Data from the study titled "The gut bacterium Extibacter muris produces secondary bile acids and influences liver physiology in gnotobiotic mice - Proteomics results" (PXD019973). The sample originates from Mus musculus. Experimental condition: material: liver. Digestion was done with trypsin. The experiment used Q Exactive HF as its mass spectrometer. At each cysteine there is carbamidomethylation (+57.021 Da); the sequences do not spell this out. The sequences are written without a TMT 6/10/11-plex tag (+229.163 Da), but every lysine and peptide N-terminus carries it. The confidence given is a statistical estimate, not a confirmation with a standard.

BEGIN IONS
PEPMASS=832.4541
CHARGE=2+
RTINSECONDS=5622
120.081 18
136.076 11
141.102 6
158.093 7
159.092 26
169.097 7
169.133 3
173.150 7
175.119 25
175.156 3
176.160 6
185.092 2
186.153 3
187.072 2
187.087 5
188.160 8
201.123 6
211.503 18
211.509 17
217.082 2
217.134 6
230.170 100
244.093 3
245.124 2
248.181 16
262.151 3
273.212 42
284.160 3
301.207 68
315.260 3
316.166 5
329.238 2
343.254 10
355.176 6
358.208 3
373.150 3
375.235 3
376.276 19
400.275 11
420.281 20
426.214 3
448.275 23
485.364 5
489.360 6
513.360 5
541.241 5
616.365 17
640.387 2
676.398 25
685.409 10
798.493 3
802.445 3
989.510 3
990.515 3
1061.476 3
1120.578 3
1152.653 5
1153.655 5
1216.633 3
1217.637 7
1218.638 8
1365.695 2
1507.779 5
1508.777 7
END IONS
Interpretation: AFPAWADTSILSR
Est. probability: 99%
PTMs: only the fixed ones | Formula: C74[13C]4H119N18[15N]O21 | Error: +0.2 ppm | Protein's organism: Mus musculus | Precursor neutral mass: 1662.894 Da | Order not fixed by the main ion series: P3-A4, A6-D7, T8-I10
Ions assigned: 120.081 = F immonium | 141.102 = int(PA-CO) | 158.093 = y1-NH3 | 159.092 = W immonium | 169.097 = int(PA) | 175.119 = y1 | 187.072 = int(AD) | 201.123 = int(SI) | 217.082 = int(DT) | 230.170 = cleaved tag | 245.124 = y2-NH3 | 262.151 = y2 | 273.212 = a1 | 301.207 = b1 | 316.166 = int(FPA) | 355.176 = int(PAW) | 358.208 = y3-NH3 | 373.150 = int(WAD) | 375.235 = y3 | 420.281 = a2 | 426.214 = int(PAWA) | 448.275 = b2 | 541.241 = int(PAWAD) | 616.365 = b4 | 676.398 = y6 | 802.445 = b5 | 1216.633 = y11